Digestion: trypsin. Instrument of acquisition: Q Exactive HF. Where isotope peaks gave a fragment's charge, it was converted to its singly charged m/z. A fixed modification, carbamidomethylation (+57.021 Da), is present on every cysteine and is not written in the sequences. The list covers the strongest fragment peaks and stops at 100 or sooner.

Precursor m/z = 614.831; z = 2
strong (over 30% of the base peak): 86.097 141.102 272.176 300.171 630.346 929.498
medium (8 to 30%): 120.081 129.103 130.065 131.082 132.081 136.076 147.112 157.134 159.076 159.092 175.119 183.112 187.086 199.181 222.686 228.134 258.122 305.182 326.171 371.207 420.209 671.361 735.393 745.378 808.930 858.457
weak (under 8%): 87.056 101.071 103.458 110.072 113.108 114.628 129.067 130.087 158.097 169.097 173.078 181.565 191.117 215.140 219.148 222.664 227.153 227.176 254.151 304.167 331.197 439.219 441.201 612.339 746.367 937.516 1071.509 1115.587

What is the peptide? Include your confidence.
1. IWAIDPIDGTK, 0.99

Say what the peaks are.
y(6) at 630.346, imm L/I at 86.097, y(9) at 929.498, a(2) at 272.176, b(2) at 300.171, imm W at 159.092, y(3) at 305.182, y(8) at 858.457, internal GT at 159.076, y(7) at 745.378, y(1)-H2O at 129.103, y(4) at 420.209, b(3) at 371.207, internal WA at 258.122, internal GT-CO at 131.082, internal IDP at 326.171, y(1) at 147.112, internal DPID at 441.201, y(6)-H2O at 612.339, y(1)-NH3 at 130.087

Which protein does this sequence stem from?
3'(2'),5'-bisphosphate nucleotidase (VDGE_10071, A0A444RLY2), residues 707 to 717 (shared; other genes: 1).

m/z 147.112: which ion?
The identity of the m/z 147.112 peak is y(1): the last residue (K), charge 1+.